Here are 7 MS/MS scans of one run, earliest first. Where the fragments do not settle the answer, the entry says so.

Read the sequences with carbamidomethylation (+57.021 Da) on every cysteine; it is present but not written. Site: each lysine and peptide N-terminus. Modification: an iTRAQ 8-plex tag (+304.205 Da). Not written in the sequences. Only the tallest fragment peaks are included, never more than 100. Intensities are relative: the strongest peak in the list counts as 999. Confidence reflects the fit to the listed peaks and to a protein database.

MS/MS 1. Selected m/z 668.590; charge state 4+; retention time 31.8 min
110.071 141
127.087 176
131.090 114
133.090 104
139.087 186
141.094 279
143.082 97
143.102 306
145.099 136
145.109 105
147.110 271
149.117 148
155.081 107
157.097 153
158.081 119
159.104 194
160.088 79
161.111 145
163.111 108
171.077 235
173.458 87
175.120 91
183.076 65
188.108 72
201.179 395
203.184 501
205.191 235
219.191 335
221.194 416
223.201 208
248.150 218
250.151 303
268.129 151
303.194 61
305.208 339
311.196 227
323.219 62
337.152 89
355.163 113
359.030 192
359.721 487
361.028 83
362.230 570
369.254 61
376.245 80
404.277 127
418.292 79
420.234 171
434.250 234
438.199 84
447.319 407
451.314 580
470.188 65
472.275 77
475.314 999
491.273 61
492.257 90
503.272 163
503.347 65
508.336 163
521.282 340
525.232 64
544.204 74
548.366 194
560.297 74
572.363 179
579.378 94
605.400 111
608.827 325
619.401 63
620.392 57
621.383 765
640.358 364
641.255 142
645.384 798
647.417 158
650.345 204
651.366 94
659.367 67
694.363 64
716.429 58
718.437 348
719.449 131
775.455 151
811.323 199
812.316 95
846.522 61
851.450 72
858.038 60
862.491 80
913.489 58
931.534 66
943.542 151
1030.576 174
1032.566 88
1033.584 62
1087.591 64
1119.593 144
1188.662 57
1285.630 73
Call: GLDCCDVRASLGPDSTGPGK isolated at M+1 40%
Peak labels:
y3²⁺	303.194
whole tag	305.208
b1	362.230
a2	447.319
y1	451.314
b2	475.314
y2	508.336
y9²⁺	560.297
y4-NH3	645.384
y9	1119.593

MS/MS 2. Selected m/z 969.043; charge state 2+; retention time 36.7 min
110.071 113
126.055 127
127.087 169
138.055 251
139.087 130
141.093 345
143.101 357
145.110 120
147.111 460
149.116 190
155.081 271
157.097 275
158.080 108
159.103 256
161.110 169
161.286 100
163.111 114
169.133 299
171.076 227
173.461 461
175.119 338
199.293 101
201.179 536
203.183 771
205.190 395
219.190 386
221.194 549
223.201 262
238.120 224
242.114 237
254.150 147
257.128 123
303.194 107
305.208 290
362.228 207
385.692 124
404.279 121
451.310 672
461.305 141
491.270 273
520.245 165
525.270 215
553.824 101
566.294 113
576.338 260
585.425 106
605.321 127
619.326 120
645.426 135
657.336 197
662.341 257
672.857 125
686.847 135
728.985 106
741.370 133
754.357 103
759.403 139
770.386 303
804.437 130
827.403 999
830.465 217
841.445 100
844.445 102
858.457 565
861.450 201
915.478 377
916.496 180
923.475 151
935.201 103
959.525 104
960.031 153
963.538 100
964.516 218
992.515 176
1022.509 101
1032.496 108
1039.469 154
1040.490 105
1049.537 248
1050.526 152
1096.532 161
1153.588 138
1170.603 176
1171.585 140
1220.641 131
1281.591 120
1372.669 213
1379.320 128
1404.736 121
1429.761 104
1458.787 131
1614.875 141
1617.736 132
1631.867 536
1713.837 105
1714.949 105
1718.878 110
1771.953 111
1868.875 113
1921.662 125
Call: RDVEGMGPPEIK isolated at M+1 65%
Peak labels:
y1	451.310
b1	461.305
b7²⁺	525.270
b2	576.338
b10²⁺	686.847
b4	804.437
b5-NH3	844.445
precursor-H2O²⁺	959.525
precursor-NH3²⁺	960.031
a6	964.516
b6	992.515
b7-NH3	1032.496
b7	1049.537
b10	1372.669

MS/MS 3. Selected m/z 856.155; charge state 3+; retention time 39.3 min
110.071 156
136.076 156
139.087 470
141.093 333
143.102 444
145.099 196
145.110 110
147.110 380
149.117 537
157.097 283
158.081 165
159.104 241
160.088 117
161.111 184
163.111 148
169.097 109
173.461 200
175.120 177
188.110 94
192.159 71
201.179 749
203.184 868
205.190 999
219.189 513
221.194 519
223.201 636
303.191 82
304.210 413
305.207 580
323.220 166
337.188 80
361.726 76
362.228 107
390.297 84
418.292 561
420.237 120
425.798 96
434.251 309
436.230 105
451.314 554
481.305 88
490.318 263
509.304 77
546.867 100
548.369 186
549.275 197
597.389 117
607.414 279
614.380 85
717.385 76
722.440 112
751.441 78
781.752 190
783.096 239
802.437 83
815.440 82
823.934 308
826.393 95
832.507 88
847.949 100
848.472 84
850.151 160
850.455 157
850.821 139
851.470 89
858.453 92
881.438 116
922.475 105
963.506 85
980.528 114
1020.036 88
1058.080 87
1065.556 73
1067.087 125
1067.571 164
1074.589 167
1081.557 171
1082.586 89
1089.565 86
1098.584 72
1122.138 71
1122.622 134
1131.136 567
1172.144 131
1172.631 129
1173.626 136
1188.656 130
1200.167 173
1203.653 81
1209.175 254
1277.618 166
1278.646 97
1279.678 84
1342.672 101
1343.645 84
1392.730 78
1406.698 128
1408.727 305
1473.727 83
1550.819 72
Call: IKELTYQTEEDRK isolated at M+1 99%
Peak labels:
immonium Y	136.076
y2²⁺	304.210
y3²⁺	361.726
y3²⁺ M+1	362.228
a1	390.297
b1	418.292
b2²⁺	425.798
y1	451.314
b3-H2O²⁺	481.305
b3²⁺	490.318
b4²⁺	546.867
b5²⁺	597.389
y2	607.414
y3	722.440
precursor-NH3³⁺	850.151
y4	851.470
y11²⁺	858.453
y5-NH3	963.506
y5	980.528
b12²⁺	1058.080
y12-H2O²⁺	1065.556
y12²⁺	1074.589
y6	1081.557
y9	1473.727

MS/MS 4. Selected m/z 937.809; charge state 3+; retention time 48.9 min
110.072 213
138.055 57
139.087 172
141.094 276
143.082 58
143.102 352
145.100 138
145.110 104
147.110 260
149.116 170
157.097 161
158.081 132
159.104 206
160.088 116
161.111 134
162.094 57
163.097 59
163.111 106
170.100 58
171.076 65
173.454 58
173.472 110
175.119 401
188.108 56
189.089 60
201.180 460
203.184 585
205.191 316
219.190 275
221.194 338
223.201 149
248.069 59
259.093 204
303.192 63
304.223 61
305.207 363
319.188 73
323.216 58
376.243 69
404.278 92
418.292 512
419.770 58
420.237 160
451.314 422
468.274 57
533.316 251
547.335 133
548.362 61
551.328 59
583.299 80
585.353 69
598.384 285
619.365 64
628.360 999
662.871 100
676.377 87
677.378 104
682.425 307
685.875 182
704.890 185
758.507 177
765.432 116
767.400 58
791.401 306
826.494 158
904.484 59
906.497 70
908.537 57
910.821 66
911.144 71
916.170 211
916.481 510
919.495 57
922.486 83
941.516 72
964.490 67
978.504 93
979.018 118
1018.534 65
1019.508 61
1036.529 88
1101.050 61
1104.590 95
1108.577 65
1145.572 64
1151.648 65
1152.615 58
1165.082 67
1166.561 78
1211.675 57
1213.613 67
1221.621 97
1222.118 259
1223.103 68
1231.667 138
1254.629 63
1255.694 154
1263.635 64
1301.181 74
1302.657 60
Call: LEEDINSSM[+15.9949]TN[+0.9840]STAASRPPVTLR isolated at M+1 85%
Peak labels:
y1	175.119
b1	418.292
y7²⁺	419.770
b2	547.335
y12-H2O²⁺	619.365
y12²⁺	628.360
b3	676.377
b3 M+1	677.378
y6	682.425
y13²⁺	685.875
b4	791.401
b5	904.484
y8-NH3	908.537
b6	1018.534
y11-NH3	1151.648
y12	1255.694

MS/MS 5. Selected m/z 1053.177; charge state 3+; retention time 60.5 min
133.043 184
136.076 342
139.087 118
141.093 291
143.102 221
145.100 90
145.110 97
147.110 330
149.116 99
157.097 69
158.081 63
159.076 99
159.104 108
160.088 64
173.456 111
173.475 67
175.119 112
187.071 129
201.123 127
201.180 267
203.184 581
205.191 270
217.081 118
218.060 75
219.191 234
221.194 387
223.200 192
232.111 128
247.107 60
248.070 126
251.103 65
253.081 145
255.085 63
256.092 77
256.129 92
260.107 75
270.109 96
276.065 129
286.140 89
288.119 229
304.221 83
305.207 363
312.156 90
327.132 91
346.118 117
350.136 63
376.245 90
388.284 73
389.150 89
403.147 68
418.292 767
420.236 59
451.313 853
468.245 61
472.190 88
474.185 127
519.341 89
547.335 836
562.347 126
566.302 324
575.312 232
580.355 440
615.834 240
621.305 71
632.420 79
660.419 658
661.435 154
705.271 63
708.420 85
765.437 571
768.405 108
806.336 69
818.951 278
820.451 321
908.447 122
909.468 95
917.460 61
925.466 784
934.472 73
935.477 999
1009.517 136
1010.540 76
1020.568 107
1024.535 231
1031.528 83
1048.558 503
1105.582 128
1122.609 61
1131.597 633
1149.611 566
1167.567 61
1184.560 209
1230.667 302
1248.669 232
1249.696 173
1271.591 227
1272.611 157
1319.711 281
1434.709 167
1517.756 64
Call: LEICDLTVADTGEYSCVCGQEK isolated at M+2 99%
Peak labels:
immonium C(cam)	133.043
immonium Y	136.076
internal-TG	159.076
internal-AD	187.071
internal-TV	201.123
internal-DT	217.081
internal-CG	218.060
internal-CV-CO	232.111
internal-SC	248.070
internal-YS	251.103
internal-CV	260.107
internal-ADT-H2O	270.109
internal-CD	276.065
internal-VAD	286.140
internal-ADT	288.119
internal-CGQ	346.118
internal-DTGE	403.147
b1	418.292
y1	451.313
a2	519.341
b2	547.335
y2-H2O	562.347
y2	580.355
a3	632.420
b3	660.419
y3	708.420
y4	765.437
b4	820.451
y5-NH3	908.447
b5-H2O	917.460
y5	925.466
b5	935.477
a6	1020.568
y6	1024.535
b6	1048.558
b7-H2O	1131.597
b7	1149.611
y7	1184.560
b8-H2O	1230.667
b8	1248.669
y8	1271.591
b9	1319.711
b11-H2O	1517.756

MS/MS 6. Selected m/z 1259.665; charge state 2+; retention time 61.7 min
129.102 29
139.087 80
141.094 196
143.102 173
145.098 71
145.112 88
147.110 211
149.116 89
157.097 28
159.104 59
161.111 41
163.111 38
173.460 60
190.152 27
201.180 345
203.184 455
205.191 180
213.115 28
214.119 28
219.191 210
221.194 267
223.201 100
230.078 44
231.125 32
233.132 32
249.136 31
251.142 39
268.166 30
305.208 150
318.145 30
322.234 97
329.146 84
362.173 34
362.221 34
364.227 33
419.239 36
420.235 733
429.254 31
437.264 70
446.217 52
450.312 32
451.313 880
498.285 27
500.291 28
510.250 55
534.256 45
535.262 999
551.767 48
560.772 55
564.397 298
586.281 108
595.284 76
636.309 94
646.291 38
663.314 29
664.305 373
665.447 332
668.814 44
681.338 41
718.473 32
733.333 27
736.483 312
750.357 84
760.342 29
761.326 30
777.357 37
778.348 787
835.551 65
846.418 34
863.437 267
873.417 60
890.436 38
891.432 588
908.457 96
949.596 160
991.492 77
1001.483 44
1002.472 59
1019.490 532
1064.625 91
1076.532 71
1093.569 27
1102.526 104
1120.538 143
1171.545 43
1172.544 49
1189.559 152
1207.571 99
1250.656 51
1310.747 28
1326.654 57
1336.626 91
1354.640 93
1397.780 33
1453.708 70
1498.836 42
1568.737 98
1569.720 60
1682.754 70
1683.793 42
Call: DDENLQTSFVDNVATLK isolated at M+1 99%
Peak labels:
internal-NV	214.119
internal-DN	230.078
internal-VDN	329.146
b1	420.235
y1	451.313
b2	535.262
y2	564.397
a3	636.309
b3-H2O	646.291
b3	664.305
y3	665.447
y4-H2O	718.473
y4	736.483
a4	750.357
b4-H2O	760.342
b4-NH3	761.326
b4	778.348
y5	835.551
a5	863.437
b5-H2O	873.417
b5	891.432
y6	949.596
a6	991.492
b6-H2O	1001.483
b6-NH3	1002.472
b6	1019.490
y7	1064.625
b7-H2O	1102.526
b7	1120.538
b8-H2O	1189.559
b8	1207.571
precursor-NH3²⁺	1250.656
y9	1310.747
b9-H2O	1336.626
b9	1354.640
y10	1397.780
b10	1453.708
y11	1498.836
b11	1568.737
b12	1682.754

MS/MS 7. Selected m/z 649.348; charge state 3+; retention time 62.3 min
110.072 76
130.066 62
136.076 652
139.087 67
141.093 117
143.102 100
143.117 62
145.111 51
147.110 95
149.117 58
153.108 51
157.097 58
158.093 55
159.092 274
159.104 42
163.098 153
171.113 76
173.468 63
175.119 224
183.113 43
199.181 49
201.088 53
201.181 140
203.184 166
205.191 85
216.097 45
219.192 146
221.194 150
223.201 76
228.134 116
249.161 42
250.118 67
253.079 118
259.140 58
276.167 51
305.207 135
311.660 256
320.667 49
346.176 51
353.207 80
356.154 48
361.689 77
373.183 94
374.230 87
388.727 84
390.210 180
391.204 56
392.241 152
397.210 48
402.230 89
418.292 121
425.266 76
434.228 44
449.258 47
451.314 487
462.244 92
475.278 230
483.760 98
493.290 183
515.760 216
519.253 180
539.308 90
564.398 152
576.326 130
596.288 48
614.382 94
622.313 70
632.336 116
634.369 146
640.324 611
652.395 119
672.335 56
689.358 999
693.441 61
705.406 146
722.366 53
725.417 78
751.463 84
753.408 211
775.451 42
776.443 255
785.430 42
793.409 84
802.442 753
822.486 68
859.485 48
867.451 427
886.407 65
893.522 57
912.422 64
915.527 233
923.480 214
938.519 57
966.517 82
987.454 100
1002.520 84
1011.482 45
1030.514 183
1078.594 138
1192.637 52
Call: STM[+15.9949]INYLLGLENTR isolated at M+1 99%
Peak labels:
immonium Y	136.076
internal-LG-CO	143.117
y1-NH3	158.093
internal-LG	171.113
y1	175.119
internal-NT	216.097
internal-IN	228.134
y2-NH3	259.140
y2	276.167
y3-NH3	373.183
y3	390.210
b1	392.241
y8-H2O²⁺	449.258
b2-H2O	475.278
b2	493.290
y4	519.253
b3-CH4SO	576.326
b3-H2O	622.313
y5	632.336
b3	640.324
y6-NH3	672.335
y6	689.358
a4	725.417
b4	753.408
y7-NH3	785.430
y7	802.442
b5	867.451
y8	915.527
b6-CH4SO	966.517
a6	1002.520
b6	1030.514
y9	1078.594
y10	1192.637

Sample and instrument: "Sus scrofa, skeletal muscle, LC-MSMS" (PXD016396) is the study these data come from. The biological source of the sample is Sus scrofa domesticus. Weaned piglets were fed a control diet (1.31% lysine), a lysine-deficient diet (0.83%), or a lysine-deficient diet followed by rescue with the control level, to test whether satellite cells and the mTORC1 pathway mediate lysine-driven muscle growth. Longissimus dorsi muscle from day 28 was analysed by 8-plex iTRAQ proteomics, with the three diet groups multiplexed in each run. Sample details: run type: fraction series; strain: Duroc x Landrace x Large White crossbred; material: longissimus dorsi skeletal muscle; multiplexed diets: control (1.31% lysine), lysine deficiency (0.83% lysine), lysine rescue, pooled reference; fraction: 10. Protein digestion was performed with trypsin. MS/MS on Orbitrap Fusion, fragmentation by HCD.